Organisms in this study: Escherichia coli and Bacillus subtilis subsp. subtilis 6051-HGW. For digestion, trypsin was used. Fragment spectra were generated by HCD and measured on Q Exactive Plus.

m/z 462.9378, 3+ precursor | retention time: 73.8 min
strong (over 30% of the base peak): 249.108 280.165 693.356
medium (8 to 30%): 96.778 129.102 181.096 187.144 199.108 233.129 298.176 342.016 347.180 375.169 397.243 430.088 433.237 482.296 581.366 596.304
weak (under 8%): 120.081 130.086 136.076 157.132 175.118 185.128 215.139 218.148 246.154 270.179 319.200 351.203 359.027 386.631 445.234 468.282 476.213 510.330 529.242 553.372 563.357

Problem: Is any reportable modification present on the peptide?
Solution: No, none.

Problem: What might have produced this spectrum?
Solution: {"IAPTVVIPYNTAK": 0.99}

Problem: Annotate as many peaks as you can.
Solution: y1-H2O at 129.102 | y1-NH3 at 130.086 | immonium Y at 136.076 | a2 at 157.132 | b2 at 185.128 | y2 at 218.148 | int PTV-H2O at 280.165 | int PTV at 298.176 | y3 at 319.200 | y6++ at 347.180 | int PTVV at 397.243 | y4 at 433.237 | int PYNT at 476.213 | b5 at 482.296 | int PTVVI at 510.330 | a6 at 553.372 | b6-H2O at 563.357 | b6 at 581.366 | y5 at 596.304 | y6 at 693.356

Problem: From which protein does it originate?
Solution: Iron(3+)-hydroxamate-binding protein YxeB (yxeB, P54941, Bacillus subtilis), residues 129 to 141.

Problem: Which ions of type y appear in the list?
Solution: y2, y3, y4, y5 and y6.